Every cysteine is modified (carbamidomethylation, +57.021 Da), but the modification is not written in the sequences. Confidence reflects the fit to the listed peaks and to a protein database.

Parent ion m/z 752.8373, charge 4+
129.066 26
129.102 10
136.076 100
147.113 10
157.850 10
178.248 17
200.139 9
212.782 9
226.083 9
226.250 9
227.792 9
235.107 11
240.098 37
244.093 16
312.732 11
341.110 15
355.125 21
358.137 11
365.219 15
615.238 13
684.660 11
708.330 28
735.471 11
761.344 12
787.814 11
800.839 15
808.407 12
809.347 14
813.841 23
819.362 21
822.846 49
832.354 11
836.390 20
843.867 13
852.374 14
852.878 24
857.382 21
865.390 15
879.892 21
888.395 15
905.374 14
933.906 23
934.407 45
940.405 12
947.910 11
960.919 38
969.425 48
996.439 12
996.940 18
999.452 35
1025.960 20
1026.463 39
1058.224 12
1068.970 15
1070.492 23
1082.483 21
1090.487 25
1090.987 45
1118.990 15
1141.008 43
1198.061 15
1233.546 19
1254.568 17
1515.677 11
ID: unidentified
Measured neutral mass: 3007.320 Da

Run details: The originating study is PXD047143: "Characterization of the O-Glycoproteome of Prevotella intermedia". The sample under study is from Prevotella intermedia ATCC 25611 = DSM 20706. Sample conditions: strain: ATCC 25611. Digestion enzyme: trypsin. The measurements were made on Orbitrap Fusion Lumos.